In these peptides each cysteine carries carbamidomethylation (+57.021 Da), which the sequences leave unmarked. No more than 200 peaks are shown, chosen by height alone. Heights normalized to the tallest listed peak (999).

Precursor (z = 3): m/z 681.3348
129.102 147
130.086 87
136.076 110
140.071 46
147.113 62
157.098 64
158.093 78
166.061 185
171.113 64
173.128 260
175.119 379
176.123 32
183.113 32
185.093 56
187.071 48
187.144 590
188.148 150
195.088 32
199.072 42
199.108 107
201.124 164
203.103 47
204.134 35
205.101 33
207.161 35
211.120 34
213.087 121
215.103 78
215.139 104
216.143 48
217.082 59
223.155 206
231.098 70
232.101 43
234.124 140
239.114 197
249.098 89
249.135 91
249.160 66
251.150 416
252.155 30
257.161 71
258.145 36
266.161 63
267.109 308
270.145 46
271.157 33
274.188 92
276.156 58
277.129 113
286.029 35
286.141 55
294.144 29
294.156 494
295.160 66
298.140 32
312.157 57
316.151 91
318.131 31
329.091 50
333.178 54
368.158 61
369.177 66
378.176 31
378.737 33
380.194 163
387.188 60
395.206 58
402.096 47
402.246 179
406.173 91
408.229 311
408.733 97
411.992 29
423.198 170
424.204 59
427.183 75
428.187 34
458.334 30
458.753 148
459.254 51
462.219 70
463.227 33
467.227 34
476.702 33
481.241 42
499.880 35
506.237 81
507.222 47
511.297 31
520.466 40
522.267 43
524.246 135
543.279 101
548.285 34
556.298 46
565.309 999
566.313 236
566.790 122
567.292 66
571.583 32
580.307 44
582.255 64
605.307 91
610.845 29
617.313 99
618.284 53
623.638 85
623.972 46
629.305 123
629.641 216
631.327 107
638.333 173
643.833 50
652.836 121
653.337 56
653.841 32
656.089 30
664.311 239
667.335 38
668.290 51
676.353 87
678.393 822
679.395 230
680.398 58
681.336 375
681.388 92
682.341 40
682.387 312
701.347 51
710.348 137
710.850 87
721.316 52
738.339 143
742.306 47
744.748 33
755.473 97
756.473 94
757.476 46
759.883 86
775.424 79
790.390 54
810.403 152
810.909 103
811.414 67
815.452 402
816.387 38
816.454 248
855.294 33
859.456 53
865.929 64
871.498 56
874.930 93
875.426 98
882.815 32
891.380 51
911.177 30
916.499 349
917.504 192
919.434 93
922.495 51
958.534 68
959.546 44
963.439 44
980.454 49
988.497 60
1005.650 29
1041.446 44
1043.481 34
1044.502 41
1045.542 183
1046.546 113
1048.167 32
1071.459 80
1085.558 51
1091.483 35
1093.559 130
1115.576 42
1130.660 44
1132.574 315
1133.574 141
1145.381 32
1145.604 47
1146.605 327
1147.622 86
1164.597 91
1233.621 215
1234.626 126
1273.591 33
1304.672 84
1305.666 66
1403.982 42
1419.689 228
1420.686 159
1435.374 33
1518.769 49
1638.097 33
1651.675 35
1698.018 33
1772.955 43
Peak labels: 175.119 [y1 +R], 274.188 [y2 +V], 402.246 [y3 +Q], 565.309 [y4 +Y], 678.393 [y5 +I], 815.452 [y6 +H], 408.229 [y6^2], 916.499 [y7 +T], 458.753 [y7^2], 1045.542 [y8 +E], 1132.574 [y9 +S], 566.790 [y9^2], 1233.621 [y10 +T], 617.313 [y10^2], 652.836 [y11^2 +A], 1419.689 [y12 +D], 710.348 [y12^2], 759.883 [y13^2 +V], 810.403 [y14^2 +T], 874.930 [y15^2 +E], 629.305 [y16^3 +H], 157.098 [b1 +[Carbamyl]-L], 294.156 [b2 +H], 423.198 [b3 +E], 524.246 [b4 +T], 312.157 [b5^2 +V], 738.339 [b6 +D], 158.093 [y1-NH3], 257.161 [y2-NH3], 548.285 [y4-NH3], 643.833 [y11-H2O^2], 701.347 [y12-H2O^2], 506.237 [b4-H2O], 605.307 [b5-H2O], 129.102 [a1], 266.161 [a2], 395.206 [a3], 681.336 [prec^3], 173.128 [int(TV-CO)], 183.113 [int(TV-H2O)], 187.071 [int(DA)], 199.072 [int(SE-H2O)], 201.124 [int(TV)], 203.103 [int(ET-CO)], 211.120 [int(TH-CO)], 213.087 [int(ET-H2O)], 215.103 [int(VD)], 217.082 [int(SE)], 223.155 [int(HI-CO)], 231.098 [int(ET)], 239.114 [int(TH)], 249.098 [int(HE-H2O)], 251.150 [int(HI)], 267.109 [int(HE)], 286.141 [int(VDA)], 298.140 [int(TVD-H2O)], 316.151 [int(TVD)], 318.131 [int(TSE)], 368.158 [int(HET)], 387.188 [int(TVDA)], 467.227 [int(HETV)], 481.241 [int(ETHI)], 136.076 [Imm-Y], 176.123 [y1 iso1], 252.155 [int(HI) iso1], 295.160 [b2 iso1], 408.733 [y6^2 iso1], 424.204 [b3 iso1], 459.254 [y7^2 iso1], 566.313 [y4 iso1], 567.292 [y9^2 iso1], 629.641 [y16^3 iso1], 653.337 [y11^2 iso1], 653.841 [y11^2 iso2], 679.395 [y5 iso1], 680.398 [y5 iso2], 710.850 [y12^2 iso1], 810.909 [y14^2 iso1], 811.414 [y14^2 iso2], 816.454 [y6 iso1], 875.426 [y15^2 iso1], 917.504 [y7 iso1], 1046.546 [y8 iso1], 1133.574 [y9 iso1], 1234.626 [y10 iso1], 1420.686 [y12 iso1]
Peptide: [Carbamyl]-LHETVDATSETHIYQVR (prob. 99%)
Modified residues: carbamylation on the N-terminus
Elemental formula: C87H136N26O31
Theoretical neutral mass: 2040.9865 Da
Error: -1.9 ppm
Share of listed intensity explained: 62%
From protein: Cleavage and polyadenylation specificity factor subunit 2 (CPSF2, Q9P2I0)
Organism: Homo sapiens
Precursor neutral mass: 2040.983 Da
Residues whose order the peaks leave open: none

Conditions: Species sampled: Homo sapiens. Recorded for this sample: clinical group: histologically normal; time: adult; material: CD4+ T cells; extract: basic reversed-phase peptide fractionation; method: basic reversed-phase fractionation, LTQ Orbitrap Elite; fraction: 01. The enzyme used for digestion was trypsin. Tandem mass spectra were obtained by HCD.